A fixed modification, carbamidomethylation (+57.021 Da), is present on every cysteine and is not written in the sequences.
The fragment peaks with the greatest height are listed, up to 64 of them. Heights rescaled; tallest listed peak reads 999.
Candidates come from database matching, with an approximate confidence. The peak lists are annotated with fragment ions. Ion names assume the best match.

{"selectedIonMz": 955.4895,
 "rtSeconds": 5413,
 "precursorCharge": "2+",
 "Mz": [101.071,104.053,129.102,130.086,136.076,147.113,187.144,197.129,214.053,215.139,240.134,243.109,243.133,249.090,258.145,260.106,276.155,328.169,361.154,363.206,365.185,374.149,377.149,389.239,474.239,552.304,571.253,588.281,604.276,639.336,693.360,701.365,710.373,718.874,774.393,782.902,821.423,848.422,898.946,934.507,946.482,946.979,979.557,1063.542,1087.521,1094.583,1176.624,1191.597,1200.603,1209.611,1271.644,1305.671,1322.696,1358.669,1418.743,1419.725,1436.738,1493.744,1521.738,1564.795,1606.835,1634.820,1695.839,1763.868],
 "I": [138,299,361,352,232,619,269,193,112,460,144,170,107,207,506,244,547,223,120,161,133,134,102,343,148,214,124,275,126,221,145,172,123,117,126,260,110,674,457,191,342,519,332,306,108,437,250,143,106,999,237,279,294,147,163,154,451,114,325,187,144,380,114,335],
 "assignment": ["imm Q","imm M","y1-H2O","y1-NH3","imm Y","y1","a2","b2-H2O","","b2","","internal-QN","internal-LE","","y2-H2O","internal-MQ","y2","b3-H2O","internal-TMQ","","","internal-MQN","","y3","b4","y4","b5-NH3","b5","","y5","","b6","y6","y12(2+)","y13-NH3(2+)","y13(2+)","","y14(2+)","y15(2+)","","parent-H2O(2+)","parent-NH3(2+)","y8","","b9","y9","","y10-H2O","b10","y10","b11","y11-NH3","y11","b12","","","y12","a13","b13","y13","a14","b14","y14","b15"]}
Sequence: ITMQNLN[Deamidated]DRLASYLEK
Reliability: 0.99
Next best: none close
Modifications: deamidation on N7 | Intensity explained: 86% | Cleavages seen: 15 of 15 | Protein: Keratin, type I cytoskeletal 13 (KRT13, P13646) | Taxon: Homo sapiens | Observed mass: 1908.964 Da

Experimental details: Source species: Homo sapiens. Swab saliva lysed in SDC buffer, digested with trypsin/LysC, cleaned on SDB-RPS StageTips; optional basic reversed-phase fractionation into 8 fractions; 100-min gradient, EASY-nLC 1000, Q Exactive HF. Experimental condition: material: saliva; clinical group: healthy; fraction: 7. The enzyme used for digestion was trypsin. The fragmentation method was HCD.